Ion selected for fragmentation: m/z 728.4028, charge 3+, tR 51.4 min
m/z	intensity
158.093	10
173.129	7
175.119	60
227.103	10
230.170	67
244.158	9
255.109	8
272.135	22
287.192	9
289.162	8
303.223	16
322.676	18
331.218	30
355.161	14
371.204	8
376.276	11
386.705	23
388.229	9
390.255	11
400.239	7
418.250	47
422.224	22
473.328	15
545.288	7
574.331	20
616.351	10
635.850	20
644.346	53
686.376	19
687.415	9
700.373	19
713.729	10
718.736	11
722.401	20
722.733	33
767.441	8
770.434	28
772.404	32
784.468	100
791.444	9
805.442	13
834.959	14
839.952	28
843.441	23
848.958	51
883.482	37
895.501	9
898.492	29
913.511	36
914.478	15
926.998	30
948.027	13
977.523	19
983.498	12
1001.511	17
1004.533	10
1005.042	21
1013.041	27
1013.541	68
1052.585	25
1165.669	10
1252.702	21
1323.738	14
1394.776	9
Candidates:
* [+229.1629]-TSPEQAASIREPLSVVNR (0.99)
Modified residues: a TMT 6/10/11-plex tag on the N-terminus
Cleavages seen: 16 of 17
From protein: Short stop, isoform H (shot, A1Z9J3)
Position in protein: 7489-7506
Stretches of unproven order: I9-R10
Labelled peaks: 175.119 y1, 289.162 y2, 388.229 y3, 574.331 y5, 687.415 y6, 784.468 y7, 913.511 y8, 770.434 y14++, 834.959 y15++, 883.482 y16++, 926.998 y17++, 331.218 b1, 418.250 b2, 644.346 b4, 772.404 b5, 843.441 b6, 914.478 b7, 1001.511 b8, 635.850 b10++, 700.373 b11++, 805.442 b13++, 848.958 b14++, 898.492 b15++, 948.027 b16++, 1005.042 b17++, 158.093 y1-NH3, 272.135 y2-NH3, 371.204 y3-NH3, 767.441 y7-NH3, 895.501 y8-H2O, 1052.585 y9-NH3, 1165.669 y10-NH3, 1323.738 y12-NH3, 1394.776 y13-NH3, 400.239 b2-H2O, 983.498 b8-H2O, 839.952 b14-H2O++, 303.223 a1, 390.255 a2, 616.351 a4, 722.401 precursor-H2O+++, 722.733 precursor-NH3+++, 227.103 int(PE), 355.161 int(PEQ), 230.170 cleaved tag

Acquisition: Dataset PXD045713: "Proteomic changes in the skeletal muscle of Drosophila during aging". The sample material stems from Drosophila melanogaster. The peptides come from proteins digested with trypsin. The mass spectrometer used was Orbitrap Fusion, with HCD as the fragmentation method.